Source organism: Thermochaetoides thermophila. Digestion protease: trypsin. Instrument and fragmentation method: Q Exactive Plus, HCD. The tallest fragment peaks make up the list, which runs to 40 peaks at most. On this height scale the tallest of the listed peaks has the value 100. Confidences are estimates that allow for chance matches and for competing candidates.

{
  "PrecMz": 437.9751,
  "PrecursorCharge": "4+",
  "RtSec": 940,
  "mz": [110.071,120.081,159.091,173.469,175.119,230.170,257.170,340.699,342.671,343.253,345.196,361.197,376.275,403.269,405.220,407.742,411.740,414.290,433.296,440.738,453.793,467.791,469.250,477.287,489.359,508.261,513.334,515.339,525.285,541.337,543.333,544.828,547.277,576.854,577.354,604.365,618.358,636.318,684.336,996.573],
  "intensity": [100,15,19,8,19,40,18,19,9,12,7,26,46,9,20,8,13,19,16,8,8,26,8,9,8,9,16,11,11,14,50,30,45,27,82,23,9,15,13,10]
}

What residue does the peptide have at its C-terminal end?
It is arginine (R).

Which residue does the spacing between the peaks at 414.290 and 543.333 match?
A gap of 129.043 fits glutamate (E), residue mass 129.043.

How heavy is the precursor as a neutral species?
That works out to 1747.871 Da: (m/z − 1.00728) × 4.

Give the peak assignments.
y1 175.119, y2 361.197, y3 547.277, y4 684.336, y4^2+ 342.671, b1 343.253, b2 414.290, b3 543.333, b4^2+ 340.699, b5^2+ 405.220, b6^2+ 440.738, b7^2+ 469.250, a3 515.339, imm. H 110.071, imm. W 159.091, cleaved tag 230.170

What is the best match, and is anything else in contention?
[TMT6plex]-IAEHEAGQHWWR, probability 0.99

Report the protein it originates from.
UDENN domain-containing protein (CTHT_0070120, G0SHI3, Chaetomium thermophilum), residues 712 to 723.